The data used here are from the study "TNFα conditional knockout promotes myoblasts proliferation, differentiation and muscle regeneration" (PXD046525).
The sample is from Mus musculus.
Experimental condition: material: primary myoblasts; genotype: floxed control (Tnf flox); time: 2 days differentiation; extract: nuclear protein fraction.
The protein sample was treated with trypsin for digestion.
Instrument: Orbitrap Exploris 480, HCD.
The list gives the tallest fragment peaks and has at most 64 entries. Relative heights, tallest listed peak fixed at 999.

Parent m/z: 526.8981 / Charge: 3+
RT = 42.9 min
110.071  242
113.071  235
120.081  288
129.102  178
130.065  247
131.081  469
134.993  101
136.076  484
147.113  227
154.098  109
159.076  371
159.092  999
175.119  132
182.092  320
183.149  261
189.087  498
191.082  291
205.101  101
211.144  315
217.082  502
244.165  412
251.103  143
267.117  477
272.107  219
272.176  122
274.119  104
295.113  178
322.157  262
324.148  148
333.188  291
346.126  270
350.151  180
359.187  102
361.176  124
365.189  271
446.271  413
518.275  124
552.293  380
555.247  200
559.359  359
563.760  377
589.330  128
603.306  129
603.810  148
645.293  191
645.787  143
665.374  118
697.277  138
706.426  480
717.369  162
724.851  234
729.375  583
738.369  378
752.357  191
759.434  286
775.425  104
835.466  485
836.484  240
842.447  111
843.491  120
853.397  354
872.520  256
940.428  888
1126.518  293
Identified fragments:
147.113 y1
244.165 y2
552.293 y5
738.369 y6
853.397 y7
940.428 y8
1126.518 y9
563.760 y9(2+)
645.293 y10(2+)
159.076 b2
129.102 y1-H2O
361.176 y6-NH3(2+)
555.247 y9-NH3(2+)
272.107 b3-H2O
131.081 a2
110.071 imm(H)
136.076 imm(Y)
159.092 imm(W)
Candidate: GTMYWSDWGNHPK, confident
Mods: none; Chemical formula: C72H95N19O20S; Matched intensity: 38%; Source protein: Prolow-density lipoprotein receptor-related protein 1 (Lrp1, Q91ZX7); Residues: 4014-4026; Residues the ladder does not order: G1-T2, G9-H11
Further peaks fit a co-eluting peptide: SEEFLITGR/2 at m/z 526.27, with y1 175.119, b2 217.082, y3 333.188, b3 346.126, y4 446.271, y5 559.359, y6 706.426, y7 835.466